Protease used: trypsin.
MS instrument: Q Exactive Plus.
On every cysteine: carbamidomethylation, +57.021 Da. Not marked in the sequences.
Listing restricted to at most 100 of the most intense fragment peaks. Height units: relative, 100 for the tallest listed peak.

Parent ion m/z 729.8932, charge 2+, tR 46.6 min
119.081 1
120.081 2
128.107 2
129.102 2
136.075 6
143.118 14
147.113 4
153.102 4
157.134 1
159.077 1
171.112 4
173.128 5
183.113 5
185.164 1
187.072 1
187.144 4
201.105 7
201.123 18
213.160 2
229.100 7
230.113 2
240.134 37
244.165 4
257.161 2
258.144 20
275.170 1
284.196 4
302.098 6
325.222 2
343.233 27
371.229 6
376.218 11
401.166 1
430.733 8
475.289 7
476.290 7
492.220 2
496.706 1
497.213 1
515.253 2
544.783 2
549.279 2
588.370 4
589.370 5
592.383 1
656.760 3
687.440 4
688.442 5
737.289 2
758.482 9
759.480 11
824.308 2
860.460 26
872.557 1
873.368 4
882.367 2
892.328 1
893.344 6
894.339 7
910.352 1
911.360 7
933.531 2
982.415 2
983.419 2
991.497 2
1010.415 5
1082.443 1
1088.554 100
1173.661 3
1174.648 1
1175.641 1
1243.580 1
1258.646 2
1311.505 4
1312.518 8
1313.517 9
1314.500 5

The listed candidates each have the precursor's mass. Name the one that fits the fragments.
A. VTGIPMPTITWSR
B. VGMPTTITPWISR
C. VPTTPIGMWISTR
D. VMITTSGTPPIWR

VTGIPMPTITWSR (A).

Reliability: almost certain, 99%
Annotated peaks:
- 143.118: int(GI-CO)
- 159.077: int(TG)
- 171.112: int(GI)
- 173.128: a_2
- 183.113: b_2-H2O
- 201.105: int(PM-CO)
- 201.123: b_2
- 229.100: int(PM)
- 240.134: b_3-H2O
- 258.144: b_3
- 343.233: a_4
- 371.229: b_4
- 430.733: y_7²⁺
- 544.783: y_9²⁺
- 549.279: y_4
- 860.460: y_7
- 991.497: y_8
- 1088.554: y_9
- 1258.646: y_11